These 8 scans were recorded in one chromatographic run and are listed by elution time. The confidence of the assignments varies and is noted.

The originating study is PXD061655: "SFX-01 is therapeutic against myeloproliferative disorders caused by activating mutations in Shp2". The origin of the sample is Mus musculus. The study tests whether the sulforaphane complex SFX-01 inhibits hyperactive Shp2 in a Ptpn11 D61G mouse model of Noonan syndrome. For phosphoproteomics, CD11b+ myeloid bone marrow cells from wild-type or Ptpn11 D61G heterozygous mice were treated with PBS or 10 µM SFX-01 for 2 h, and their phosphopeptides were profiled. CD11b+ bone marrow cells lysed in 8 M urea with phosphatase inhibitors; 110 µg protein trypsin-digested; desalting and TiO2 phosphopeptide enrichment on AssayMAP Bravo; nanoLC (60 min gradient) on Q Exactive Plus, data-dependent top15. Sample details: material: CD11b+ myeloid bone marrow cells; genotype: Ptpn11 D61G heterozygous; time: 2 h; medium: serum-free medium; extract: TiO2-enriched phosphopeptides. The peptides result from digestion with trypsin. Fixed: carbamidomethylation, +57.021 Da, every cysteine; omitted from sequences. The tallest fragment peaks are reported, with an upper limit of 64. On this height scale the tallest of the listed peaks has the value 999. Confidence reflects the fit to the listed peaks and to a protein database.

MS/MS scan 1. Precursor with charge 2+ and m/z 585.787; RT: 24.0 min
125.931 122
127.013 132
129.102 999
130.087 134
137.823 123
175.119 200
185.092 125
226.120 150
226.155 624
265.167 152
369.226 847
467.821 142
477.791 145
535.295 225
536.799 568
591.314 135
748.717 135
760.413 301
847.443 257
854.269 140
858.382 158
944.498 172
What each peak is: 175.119 y1 +R; 369.226 y3 +PP; 858.382 y7; 226.155 b2 +KP; 535.295 y5-98; 760.413 y7-98; 847.443 y8-98; 944.498 y9-98; 536.799 prec-98^2; 185.092 int(PS); 226.120 int(PQ)
Proposed peptides:
* KPSPQPS[Phospho]PPR, probability 99%
Formula: C48H80N15O17P
Calculated mass: 1169.5594 Da
Source protein: Cyclin-K (Ccnk, O88874)
Organism: Mus musculus

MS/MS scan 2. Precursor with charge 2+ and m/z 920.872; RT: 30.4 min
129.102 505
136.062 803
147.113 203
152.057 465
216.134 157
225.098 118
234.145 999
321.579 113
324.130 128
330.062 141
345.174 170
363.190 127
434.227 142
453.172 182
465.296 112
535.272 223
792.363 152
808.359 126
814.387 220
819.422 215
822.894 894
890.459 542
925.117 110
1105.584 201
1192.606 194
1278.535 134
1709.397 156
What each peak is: 147.113 y1 +K; 234.145 y2 +S; 363.190 y3 +E; 434.227 y4 +A; 535.272 y5 +T; 819.422 y8 +NGL; 890.459 y9 +A; 1105.584 y11 +SK; 1192.606 y12 +S; 129.102 y1-18; 216.134 y2-18; 345.174 y3-18
Proposed peptides:
* GT[Phospho]GGS[Phospho]ESSKANGLTAESK, probability 75%
* GTGGS[Phospho]ES[Phospho]SKANGLTAESK, probability 15%
* GT[Phospho]GGSES[Phospho]SKANGLTAESK, probability 5%
Too few site-determining ions to place the modification firmly.

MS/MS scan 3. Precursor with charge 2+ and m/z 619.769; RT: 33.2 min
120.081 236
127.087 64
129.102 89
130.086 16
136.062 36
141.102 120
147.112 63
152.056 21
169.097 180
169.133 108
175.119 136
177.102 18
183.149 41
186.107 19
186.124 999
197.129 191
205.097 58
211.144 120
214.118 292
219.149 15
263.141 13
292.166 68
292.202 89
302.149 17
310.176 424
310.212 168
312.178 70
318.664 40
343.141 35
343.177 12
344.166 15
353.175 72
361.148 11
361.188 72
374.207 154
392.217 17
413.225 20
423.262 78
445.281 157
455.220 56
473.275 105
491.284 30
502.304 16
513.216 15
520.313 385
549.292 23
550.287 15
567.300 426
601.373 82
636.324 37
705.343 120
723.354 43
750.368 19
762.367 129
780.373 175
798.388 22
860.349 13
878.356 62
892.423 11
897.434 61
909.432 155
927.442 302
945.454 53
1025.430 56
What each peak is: 175.119 y1 +R; 312.178 y2 +H; 413.225 y3 +T; 567.300 y5 +PG; 878.356 y8 +GSS[Phospho]; 1025.430 y9 +F; 513.216 y9^2; 214.118 b2 +NV; 361.188 b3 +F; 549.292 y5-18; 636.324 y6-98; 318.664 y6-98^2; 723.354 y7-98; 780.373 y8-98; 860.349 y8-18; 927.442 y9-98; 343.177 b3-18; 344.166 b3-17; 186.124 a2; 177.102 int(FG-28); 205.097 int(FG); 120.081 F immonium
Proposed peptides:
* NVFGSS[Phospho]PGTHR, probability 99%
Formula: C49H76N17O19P
Calculated mass: 1237.5241 Da
Source protein: Ras-related protein Rab-44 (Rab44, Q8CB87)
Organism: Mus musculus

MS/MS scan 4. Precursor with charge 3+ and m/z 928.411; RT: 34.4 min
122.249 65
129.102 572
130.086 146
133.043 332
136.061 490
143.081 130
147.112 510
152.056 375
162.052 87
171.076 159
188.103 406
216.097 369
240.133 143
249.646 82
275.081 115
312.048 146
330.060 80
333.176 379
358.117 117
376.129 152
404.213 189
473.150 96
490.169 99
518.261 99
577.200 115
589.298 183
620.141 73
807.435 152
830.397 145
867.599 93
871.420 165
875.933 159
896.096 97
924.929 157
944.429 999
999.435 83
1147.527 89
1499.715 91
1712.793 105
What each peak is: 147.112 y1 +K; 333.176 y3 +GE; 404.213 y4 +A; 589.298 y6 +AN; 944.429 y9 +PEE; 1147.527 y20^2; 216.097 b2 +NT; 376.129 b3 +C; 490.169 b4 +N; 577.200 b5 +S; 129.102 y1-18; 130.086 y1-17; 875.933 y16-98^2; 358.117 b3-18; 188.103 a2; 275.081 int(CN); 133.043 C(cam) immonium
Proposed peptides:
* NTCNSTEKPEELVRT[Phospho]PEEANAGEK, probability 90%
Formula: C109H180N33O48PS
Calculated mass: 2782.2117 Da
Source protein: CapZ-interacting protein (Rcsd1, Q3UZA1)
Organism: Mus musculus

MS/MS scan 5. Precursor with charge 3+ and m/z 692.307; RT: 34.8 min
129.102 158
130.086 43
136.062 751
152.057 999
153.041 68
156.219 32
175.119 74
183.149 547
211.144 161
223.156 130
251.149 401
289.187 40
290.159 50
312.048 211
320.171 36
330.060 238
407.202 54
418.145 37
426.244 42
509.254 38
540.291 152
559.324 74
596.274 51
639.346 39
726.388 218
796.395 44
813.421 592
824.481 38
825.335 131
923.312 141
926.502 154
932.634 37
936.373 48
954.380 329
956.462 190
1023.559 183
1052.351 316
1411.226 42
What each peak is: 289.187 y3 +AAK; 426.244 y4 +H; 540.291 y5 +N; 726.388 y7 +SV; 813.421 y8 +S; 926.502 y9 +L; 1023.559 y10 +P; 251.149 b2 +HL; 418.145 b3 +S[Phospho]; 923.312 b8; 1052.351 b9 +E; 825.335 b15^2; 129.102 y1-18; 130.086 y1-17; 796.395 y8-17; 320.171 b3-98; 407.202 b4-98; 954.380 b9-98; 223.156 a2; 183.149 int(PL-28); 211.144 int(PL)
Proposed peptides:
* HLS[Phospho]STSDDEPLSSVNHAAK, probability 65%
* HLSS[Phospho]TSDDEPLSSVNHAAK, probability 15%
* HLSSTS[Phospho]DDEPLSSVNHAAK, probability 10%
Too few site-determining ions to place the modification firmly.
Source protein: Cap-specific mRNA (nucleoside-2'-O-)-methyltransferase 1 (Cmtr1, Q9DBC3)
Organism: Mus musculus

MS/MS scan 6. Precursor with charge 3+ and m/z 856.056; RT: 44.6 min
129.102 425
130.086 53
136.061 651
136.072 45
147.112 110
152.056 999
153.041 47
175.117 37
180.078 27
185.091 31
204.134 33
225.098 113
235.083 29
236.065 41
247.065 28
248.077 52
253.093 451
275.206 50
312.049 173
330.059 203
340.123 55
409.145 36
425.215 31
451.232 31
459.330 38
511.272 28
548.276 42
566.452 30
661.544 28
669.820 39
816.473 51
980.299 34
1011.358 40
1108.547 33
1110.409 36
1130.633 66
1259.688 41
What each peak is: 147.112 y1 +K; 275.206 y2 +K; 459.330 y4 +AL; 816.473 y7 +EVE; 1130.633 y10 +GEK; 1259.688 y11 +E; 253.093 b2 +DH; 340.123 b3 +S; 980.299 b8; 129.102 y1-18; 130.086 y1-17; 1108.547 y20-98^2; 235.083 b2-18; 409.145 b4-98; 1011.358 b9-98; 225.098 a2
Proposed peptides:
* DHSS[Phospho]QSEEEVVEGEKEVEALKK, probability 55%
* DHSSQS[Phospho]EEEVVEGEKEVEALKK, probability 35%
Too few site-determining ions to place the modification firmly.
Source protein: BCL2/adenovirus E1B 19 kDa protein-interacting protein 3-like (Bnip3l, Q9Z2F7)
Organism: Mus musculus

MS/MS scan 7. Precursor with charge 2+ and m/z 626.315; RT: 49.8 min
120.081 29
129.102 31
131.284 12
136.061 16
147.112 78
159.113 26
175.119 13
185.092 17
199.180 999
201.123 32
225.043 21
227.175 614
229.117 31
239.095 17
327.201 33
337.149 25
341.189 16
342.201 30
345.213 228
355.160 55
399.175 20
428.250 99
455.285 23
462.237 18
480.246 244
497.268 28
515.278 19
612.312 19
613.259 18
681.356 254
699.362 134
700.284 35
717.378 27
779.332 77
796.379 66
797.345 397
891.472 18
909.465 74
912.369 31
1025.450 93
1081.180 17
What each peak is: 147.112 y1 +K; 345.213 y3 +PT; 613.259 y5 +ST[Phospho]; 700.284 y6 +S; 797.345 y7 +P; 399.175 y7^2; 912.369 y8 +D; 1025.450 y9 +L; 227.175 b2 +LL; 455.285 b4 +LD; 129.102 y1-18; 327.201 y3-18; 428.250 y4-98; 515.278 y5-98; 699.362 y7-98; 779.332 y7-18; 199.180 a2; 185.092 int(PS); 201.123 int(LD-28); 229.117 int(LD); 342.201 int(LLD)
Proposed peptides:
* LLLDPSST[Phospho]PTK, probability 90%
* LLLDPSS[Phospho]TPTK, probability 10%
Too few site-determining ions to place the modification firmly.
Formula: C52H91N12O21P
Calculated mass: 1250.6159 Da
Source protein: Ragulator complex protein LAMTOR1 (Lamtor1, Q9CQ22)
Organism: Mus musculus

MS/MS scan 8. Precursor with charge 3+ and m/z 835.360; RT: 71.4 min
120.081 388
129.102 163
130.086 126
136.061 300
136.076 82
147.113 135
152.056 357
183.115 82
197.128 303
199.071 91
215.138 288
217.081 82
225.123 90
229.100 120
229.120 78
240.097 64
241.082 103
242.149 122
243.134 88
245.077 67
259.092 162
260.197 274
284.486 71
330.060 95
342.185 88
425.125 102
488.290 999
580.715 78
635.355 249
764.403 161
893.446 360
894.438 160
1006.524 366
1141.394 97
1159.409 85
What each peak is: 147.113 y1 +K; 260.197 y2 +L; 488.290 y4 +PM; 635.355 y5 +F; 764.403 y6 +E; 893.446 y7 +E; 1006.524 y8 +L; 243.134 b2 +EL; 129.102 y1-18; 130.086 y1-17; 225.123 b2-18; 215.138 a2; 199.071 int(SE-18); 217.081 int(SE); 229.100 int(PM); 241.082 int(EE-18); 242.149 int(LQ); 245.077 int(ED); 259.092 int(EE); 342.185 int(PML); 120.081 F immonium
Proposed peptides:
* ELSEES[Phospho]EDEELQLEEFPMLK, probability 45%
* ELS[Phospho]EESEDEELQLEEFPMLK, probability 40%
Too few site-determining ions to place the modification firmly.
Source protein: DnaJ homolog subfamily C member 2 (Dnajc2, P54103)
Organism: Mus musculus